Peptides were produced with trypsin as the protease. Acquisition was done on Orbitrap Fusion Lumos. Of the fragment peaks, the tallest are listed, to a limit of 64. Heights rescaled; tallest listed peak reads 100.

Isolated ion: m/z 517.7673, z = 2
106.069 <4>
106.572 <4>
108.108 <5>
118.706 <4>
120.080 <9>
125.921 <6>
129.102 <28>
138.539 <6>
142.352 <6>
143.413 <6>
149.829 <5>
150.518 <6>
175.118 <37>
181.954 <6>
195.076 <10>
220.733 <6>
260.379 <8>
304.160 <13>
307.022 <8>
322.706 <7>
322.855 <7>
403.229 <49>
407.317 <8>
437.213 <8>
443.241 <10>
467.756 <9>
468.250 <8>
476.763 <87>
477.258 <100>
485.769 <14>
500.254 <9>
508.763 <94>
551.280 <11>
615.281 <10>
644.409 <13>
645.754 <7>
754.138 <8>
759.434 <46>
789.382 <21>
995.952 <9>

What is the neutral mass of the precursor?
1033.520 Da, which is the difference m/z − 1.00728 multiplied by 2.

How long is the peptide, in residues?
A total of 8 residues.

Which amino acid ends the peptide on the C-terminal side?
R (arginine).

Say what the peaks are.
ion	m/z
y1	175.118
y2	304.160
y5++	322.706
y3	403.229
parent-CH4SO++	485.769
parent-H2O++	508.763
b5-NH3	615.281
y5	644.409
y6	759.434

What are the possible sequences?
1. QM[+15.9949]DKIVER - 0.99

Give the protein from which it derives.
Hypothetical lipoprotein (Fjoh_1201, A5FKP3), residues 158 to 165.

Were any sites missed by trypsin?
Cleavage was missed after K4, for a total of 1.

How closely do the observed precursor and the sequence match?
Referenced to the computed m/z of 517.7686, the error is -2.5 ppm.

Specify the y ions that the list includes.
y1, y2, y3, y5 and y6.